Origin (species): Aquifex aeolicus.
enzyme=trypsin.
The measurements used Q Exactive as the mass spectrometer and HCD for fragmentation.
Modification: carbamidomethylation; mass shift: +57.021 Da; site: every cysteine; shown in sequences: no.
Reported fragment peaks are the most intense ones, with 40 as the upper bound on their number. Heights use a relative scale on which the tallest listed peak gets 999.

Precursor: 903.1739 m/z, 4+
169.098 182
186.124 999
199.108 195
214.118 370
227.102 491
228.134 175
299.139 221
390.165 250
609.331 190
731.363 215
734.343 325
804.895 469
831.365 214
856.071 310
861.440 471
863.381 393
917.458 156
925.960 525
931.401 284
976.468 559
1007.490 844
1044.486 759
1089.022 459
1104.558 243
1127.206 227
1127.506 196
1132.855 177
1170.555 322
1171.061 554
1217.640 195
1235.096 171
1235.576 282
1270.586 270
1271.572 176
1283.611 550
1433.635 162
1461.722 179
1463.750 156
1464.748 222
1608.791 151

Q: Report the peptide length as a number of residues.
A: The peptide has 29 residues.

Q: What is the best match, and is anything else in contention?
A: NVEEDKSELPEYYYELFEDLKLESQESQR
Confidence in the match: high
Could also be: none

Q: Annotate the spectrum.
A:
  734.34 y6+
  863.38 y7+
  976.47 y8+
  1104.56 y9+
  1217.64 y10+
  609.33 y10++
  1461.72 y12+
  731.36 y12++
  1608.79 y13+
  804.90 y13++
  861.44 y14++
  925.96 y15++
  1007.49 y16++
  1089.02 y17++
  1170.56 y18++
  1283.61 y20++
  856.07 y20+++
  1132.86 y27+++
  214.12 b2+
  931.40 b8+
  1044.49 b9+
  1270.59 b11+
  1433.64 b12+
  917.46 y15-NH3++
  186.12 a2+
  199.11 internal-PE-CO
  227.10 internal-PE
  390.17 internal-PEY
  1171.06 y18++ iso1

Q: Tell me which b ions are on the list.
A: b2, b8, b9, b11 and b12.

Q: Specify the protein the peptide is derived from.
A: Uncharacterized protein aq_983 (aq_983, O67109), residues 65 to 93.